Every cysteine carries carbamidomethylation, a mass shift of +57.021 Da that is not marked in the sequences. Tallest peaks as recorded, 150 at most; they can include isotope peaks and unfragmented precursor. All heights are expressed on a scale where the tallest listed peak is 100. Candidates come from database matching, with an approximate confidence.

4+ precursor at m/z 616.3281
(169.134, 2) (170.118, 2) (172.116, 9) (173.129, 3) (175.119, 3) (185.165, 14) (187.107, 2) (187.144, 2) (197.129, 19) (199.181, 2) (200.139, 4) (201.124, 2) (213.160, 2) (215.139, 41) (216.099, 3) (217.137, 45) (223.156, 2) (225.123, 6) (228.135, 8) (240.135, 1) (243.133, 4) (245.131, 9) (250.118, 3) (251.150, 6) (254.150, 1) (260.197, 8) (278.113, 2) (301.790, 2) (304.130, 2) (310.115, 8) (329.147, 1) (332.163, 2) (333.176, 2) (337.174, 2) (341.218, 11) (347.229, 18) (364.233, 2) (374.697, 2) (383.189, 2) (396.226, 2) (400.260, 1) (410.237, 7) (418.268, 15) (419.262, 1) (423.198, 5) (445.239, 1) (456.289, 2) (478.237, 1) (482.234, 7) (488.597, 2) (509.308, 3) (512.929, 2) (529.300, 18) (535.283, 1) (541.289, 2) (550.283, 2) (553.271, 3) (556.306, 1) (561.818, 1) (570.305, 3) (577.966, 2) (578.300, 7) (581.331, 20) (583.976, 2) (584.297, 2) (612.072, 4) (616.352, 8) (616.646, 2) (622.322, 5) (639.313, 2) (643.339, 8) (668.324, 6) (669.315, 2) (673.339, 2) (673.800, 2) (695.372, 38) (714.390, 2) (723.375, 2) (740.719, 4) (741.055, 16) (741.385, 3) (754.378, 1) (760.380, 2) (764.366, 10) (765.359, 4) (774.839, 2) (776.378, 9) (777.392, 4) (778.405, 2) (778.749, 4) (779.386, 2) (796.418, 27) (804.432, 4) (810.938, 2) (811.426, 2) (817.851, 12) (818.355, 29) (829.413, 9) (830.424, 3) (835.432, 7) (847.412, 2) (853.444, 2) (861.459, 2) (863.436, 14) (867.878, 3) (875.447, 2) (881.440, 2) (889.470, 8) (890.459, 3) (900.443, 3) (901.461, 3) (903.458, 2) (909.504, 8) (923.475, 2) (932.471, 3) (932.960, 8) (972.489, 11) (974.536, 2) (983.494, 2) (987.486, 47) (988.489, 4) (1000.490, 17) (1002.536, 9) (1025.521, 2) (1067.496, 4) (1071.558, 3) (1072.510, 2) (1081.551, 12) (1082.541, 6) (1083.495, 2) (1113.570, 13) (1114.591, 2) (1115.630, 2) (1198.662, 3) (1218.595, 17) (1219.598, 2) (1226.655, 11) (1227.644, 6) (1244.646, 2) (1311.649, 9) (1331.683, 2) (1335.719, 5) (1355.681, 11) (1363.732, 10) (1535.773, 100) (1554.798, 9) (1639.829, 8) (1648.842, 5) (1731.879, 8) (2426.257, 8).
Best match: ELGDRPNVHILHGDLTNYASLK
ID confidence: 99%
PTMs: none; Calculated mass: 2461.2714 Da; Mass error: +4.8 ppm; Explained intensity: 46%; Bond coverage: 13 of 21; Source protein: Short chain dehydrogenase (SMACR_01191, A0A8S8ZXZ9); Taxon: Sordaria macrospora; Specificity: one end was not made by the enzyme
Peak annotations:
ion	m/z
y4-NH3 2+	201.124
a2	215.139
int TN	216.099
int HI-CO	223.156
b2-H2O	225.123
b2	243.133
int NY-CO	250.118
int HI	251.150
y2	260.197
int NY	278.113
int HGD	310.115
y3	347.229
int HIL	364.233
y4-H2O	400.260
y4	418.268
int LHGD	423.198
b5-H2O	553.271
y5	581.331
precursor-NH3 4+	612.072
y6	695.372
y20 3+	740.719
b7-H2O	764.366
b7-NH3	765.359
b14 2+	777.392
y21 3+	778.405
y7-NH3	779.386
y7	796.418
b8-H2O	863.436
b16-H2O 2+	875.447
b8	881.440
y16-NH3 2+	889.470
y8	909.504
b17-H2O 2+	932.471
b17-NH3 2+	932.960
b9-H2O	1000.490
y10	1081.551
b10-H2O	1113.570
y11	1218.595
y11 isotope	1219.598
b11-H2O	1226.655
y12	1331.683
b12-H2O	1363.732
b14-H2O	1535.773
b15-H2O	1648.842

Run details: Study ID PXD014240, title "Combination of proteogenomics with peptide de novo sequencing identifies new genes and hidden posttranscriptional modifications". Organism of origin: Sordaria macrospora. The sample: strain: R19027 (wild type); genotype: wild type; genome: PRJNA391581; material: mycelium; time: 7 days; medium: BMM liquid medium; method: trypsin digestion, pH 8. The proteins had been digested by trypsin.